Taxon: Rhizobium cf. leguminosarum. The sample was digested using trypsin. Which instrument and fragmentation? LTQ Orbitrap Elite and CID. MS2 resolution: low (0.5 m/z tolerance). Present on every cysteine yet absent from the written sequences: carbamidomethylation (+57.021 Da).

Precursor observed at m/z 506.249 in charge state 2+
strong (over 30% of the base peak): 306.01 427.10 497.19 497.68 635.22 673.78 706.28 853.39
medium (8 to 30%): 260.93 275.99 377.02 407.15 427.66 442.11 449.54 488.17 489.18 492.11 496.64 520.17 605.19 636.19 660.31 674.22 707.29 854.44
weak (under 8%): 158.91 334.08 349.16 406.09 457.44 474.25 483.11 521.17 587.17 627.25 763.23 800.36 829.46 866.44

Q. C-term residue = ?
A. That is arginine (R).

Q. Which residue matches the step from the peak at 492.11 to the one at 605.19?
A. A difference of 113.08 is observed; it matches leucine or isoleucine (L/I), residue mass 113.08.

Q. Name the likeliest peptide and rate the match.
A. TGFADLMTR
Estimated confidence: very high, 99%

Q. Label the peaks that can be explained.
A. 158.91 (b2) | 275.99 (y2) | 306.01 (b3) | 349.16 (a4) | 377.02 (b4) | 407.15 (y3) | 427.10 (y7 2+) | 474.25 (b5-H2O) | 492.11 (b5) | 497.19 (precursor-H2O 2+) | 520.17 (y4) | 521.17 (y4 iso1) | 587.17 (b6-H2O) | 605.19 (b6) | 635.22 (y5) | 636.19 (y5 iso1) | 706.28 (y6) | 707.29 (y6 iso1) | 853.39 (y7) | 854.44 (y7 iso1)

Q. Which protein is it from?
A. histidine kinase (A4A59_23745, A0A154IF35, Rhizobium leguminosarum), residues 182 to 190; it is shared, with other genes numbering 17.